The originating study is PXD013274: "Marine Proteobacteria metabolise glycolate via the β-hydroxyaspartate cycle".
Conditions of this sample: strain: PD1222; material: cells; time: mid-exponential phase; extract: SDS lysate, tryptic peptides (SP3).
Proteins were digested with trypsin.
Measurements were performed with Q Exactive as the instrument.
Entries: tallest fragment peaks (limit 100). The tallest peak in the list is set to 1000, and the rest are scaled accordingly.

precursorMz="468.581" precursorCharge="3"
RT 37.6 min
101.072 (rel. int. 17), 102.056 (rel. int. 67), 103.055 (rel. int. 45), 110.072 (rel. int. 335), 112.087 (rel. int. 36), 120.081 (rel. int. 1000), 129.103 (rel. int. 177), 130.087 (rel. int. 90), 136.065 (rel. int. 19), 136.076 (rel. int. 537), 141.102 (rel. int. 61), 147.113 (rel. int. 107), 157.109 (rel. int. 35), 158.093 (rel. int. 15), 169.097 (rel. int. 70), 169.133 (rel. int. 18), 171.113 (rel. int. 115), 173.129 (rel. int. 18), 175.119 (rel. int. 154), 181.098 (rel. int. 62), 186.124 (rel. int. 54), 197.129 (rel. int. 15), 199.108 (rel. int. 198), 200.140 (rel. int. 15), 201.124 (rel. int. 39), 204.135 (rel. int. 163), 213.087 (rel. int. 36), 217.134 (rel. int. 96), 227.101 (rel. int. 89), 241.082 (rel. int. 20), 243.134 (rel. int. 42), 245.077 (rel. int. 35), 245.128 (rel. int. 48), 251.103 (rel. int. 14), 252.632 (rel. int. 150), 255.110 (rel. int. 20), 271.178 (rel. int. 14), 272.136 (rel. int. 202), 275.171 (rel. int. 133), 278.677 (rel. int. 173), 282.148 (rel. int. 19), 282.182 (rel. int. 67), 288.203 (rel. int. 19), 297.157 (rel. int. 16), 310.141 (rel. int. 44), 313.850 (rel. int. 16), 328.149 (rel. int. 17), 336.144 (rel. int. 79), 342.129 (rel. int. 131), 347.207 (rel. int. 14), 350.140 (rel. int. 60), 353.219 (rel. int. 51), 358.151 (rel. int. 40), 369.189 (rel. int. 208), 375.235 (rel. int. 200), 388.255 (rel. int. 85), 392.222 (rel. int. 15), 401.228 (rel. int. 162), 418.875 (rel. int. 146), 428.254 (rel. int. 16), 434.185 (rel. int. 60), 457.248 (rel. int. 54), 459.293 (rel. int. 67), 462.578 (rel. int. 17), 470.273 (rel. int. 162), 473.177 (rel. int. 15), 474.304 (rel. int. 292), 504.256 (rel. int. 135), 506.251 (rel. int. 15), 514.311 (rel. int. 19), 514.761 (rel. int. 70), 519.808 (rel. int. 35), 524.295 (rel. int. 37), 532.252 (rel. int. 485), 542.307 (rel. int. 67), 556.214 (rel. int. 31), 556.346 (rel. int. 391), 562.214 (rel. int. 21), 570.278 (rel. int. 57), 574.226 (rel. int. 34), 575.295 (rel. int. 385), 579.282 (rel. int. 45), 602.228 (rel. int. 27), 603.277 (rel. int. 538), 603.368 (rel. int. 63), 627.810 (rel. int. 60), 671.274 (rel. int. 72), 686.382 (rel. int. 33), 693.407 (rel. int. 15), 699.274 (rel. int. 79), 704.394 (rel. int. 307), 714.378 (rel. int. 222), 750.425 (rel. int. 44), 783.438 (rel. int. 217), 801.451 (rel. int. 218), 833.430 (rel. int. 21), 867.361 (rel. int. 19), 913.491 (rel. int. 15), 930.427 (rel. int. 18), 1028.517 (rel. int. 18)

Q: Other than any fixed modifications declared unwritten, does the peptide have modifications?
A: Nope.

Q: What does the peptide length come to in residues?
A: The peptide is 12 residues long.

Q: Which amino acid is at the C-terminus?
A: Arginine, symbol R.

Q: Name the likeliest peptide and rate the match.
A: RDPYAPTEVSIR - 99%

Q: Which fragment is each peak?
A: 102.056: imm. E, 112.087: imm. R-NH3, 136.076: imm. Y, 157.109: y1-H2O, 158.093: y1-NH3, 175.119: y1, 255.110: b2-NH3, 271.178: y2-NH3, 272.136: b2, 288.203: y2, 310.141: internal-PTE-H2O, 328.149: internal-PTE, 369.189: b3, 375.235: y3, 392.222: y7-H2O++, 401.228: y7++, 462.578: precursor-H2O+++, 474.304: y4, 504.256: a4, 506.251: b9-H2O++, 532.252: b4, 686.382: y6-H2O, 704.394: y6, 783.438: y7-H2O, 801.451: y7, 930.427: b8
Further peaks fit a co-eluting peptide: FPEDYGHPALAGK (3+), giving 147.113: y1, 204.135: y2, 245.128: b2, 275.171: y3, 388.255: y4, 459.293: y5, 556.346: y6, 693.407: y7, 750.425: y8, 913.491: y9, 1028.517: y10